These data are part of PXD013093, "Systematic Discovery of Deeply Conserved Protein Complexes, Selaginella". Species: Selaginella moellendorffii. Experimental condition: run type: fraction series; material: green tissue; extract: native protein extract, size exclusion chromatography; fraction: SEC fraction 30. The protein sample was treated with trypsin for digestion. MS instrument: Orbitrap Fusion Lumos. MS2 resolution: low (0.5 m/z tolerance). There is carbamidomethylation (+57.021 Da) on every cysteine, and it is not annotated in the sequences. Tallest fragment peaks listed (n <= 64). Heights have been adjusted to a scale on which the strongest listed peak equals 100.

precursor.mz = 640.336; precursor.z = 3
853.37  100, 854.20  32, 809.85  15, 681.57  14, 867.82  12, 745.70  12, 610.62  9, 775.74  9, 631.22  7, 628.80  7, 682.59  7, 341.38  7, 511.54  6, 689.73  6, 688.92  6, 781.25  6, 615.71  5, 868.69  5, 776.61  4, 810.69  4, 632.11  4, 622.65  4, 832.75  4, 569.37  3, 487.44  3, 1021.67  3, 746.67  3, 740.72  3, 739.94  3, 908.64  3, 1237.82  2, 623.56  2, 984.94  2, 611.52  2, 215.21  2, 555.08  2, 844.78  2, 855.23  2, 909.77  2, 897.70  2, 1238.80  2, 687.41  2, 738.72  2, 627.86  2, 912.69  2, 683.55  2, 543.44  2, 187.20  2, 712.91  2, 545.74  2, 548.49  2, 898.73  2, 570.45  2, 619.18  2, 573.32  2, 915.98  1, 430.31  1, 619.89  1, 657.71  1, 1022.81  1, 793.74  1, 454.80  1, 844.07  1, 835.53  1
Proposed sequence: SPATFQIYISEPPGVGVR via the M+1 peak (unlikely, 30%); alternatively SPATFQ(deam)IYISEPPGVGVR (unlikely, 25%)
Neutral mass: 1917.986 Da (M+1 peak)
Marked peaks under the best match:
853.37  100 (unassigned), 854.20  32 (unassigned), 809.85  15 (unassigned), 681.57  14 (y7), 867.82  12 (y16++), 745.70  12 (unassigned), 610.62  9 (b11-H2O++), 775.74  9 (unassigned), 631.22  7 (unassigned), 628.80  7 (unassigned), 682.59  7 (y7 isotope), 341.38  7 (y7++), 511.54  6 (b9++), 689.73  6 (unassigned), 688.92  6 (unassigned), 781.25  6 (unassigned), 615.71  5 (unassigned), 868.69  5 (unassigned), 776.61  4 (unassigned), 810.69  4 (unassigned), 632.11  4 (unassigned), 622.65  4 (unassigned), 832.75  4 (unassigned), 569.37  3 (unassigned), 487.44  3 (y5), 1021.67  3 (b9), 746.67  3 (unassigned), 740.72  3 (unassigned), 739.94  3 (unassigned), 908.64  3 (b8), 1237.82  2 (b11), 623.56  2 (unassigned), 984.94  2 (unassigned), 611.52  2 (unassigned), 215.21  2 (unassigned), 555.08  2 (b10++), 844.78  2 (unassigned), 855.23  2 (unassigned), 909.77  2 (b8 isotope), 897.70  2 (unassigned), 1238.80  2 (b11 isotope), 687.41  2 (unassigned), 738.72  2 (unassigned), 627.86  2 (unassigned), 912.69  2 (unassigned), 683.55  2 (unassigned), 543.44  2 (unassigned), 187.20  2 (unassigned), 712.91  2 (unassigned), 545.74  2 (unassigned), 548.49  2 (unassigned), 898.73  2 (unassigned), 570.45  2 (unassigned), 619.18  2 (unassigned), 573.32  2 (unassigned), 915.98  1 (unassigned), 430.31  1 (unassigned), 619.89  1 (unassigned), 657.71  1 (unassigned), 1022.81  1 (b9 isotope), 793.74  1 (unassigned), 454.80  1 (unassigned), 844.07  1 (unassigned), 835.53  1 (unassigned)